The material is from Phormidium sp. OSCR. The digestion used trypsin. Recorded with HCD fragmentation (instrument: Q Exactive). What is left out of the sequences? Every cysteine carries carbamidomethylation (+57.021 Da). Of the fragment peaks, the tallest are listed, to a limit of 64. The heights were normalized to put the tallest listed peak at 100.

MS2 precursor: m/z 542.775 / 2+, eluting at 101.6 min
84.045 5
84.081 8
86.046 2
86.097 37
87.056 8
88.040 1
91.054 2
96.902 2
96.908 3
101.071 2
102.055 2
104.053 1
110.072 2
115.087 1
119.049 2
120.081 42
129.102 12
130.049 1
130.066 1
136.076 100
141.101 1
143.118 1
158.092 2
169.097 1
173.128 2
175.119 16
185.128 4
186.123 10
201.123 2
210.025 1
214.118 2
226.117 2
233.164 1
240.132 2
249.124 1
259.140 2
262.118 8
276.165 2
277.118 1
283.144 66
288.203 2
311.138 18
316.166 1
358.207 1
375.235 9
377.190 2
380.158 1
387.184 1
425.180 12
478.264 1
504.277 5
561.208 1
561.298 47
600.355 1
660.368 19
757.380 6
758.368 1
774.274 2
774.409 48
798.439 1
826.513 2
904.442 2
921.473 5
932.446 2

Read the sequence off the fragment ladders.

Precursor at m/z 542.775 and 2+, hence neutral mass 1083.535 Da.

Series: y; read from: C-terminus; start: water plus a proton (19.018):
y1 175.119: +156.101 = R
y2 276.165: +101.046 = T
y3 375.235: +99.070 = V
y4 504.277: +129.042 = E
y5 561.298: +57.021 = G
y6 660.368: +99.070 = V
y7 774.409: +114.041 = N
y8 921.473: +147.064 = F
From the end of the y ladder to the whole peptide (MH+): 163.07 = Y

b ladder, read from the N-terminal end, beginning with a proton (1.007):
b2 311.138: +310.131 = a gap that may be F + Y (this step gives no order)
b3 425.180: +114.042 = N

Result: YFNVGEVTR, 1083.535 Da (calculated).

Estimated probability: 99%
Labelled peaks: Imm-E-H2O = 84.045 | Imm-N = 87.056 | Imm-E = 102.055 | Imm-F = 120.081 | Imm-Y = 136.076 | y1-NH3 = 158.092 | int(VT-CO) = 173.128 | y1 = 175.119 | int(NV-CO) = 186.123 | int(VT) = 201.123 | int(NV) = 214.118 | y2-NH3 = 259.140 | int(FN) = 262.118 | y2 = 276.165 | a2 = 283.144 | b2 = 311.138 | y3-NH3 = 358.207 | y3 = 375.235 | int(GEVT) = 387.184 | b3 = 425.180 | y4 = 504.277 | y5 = 561.298 | y6 = 660.368 | y7-NH3 = 757.380 | y7 = 774.409 | y8 = 921.473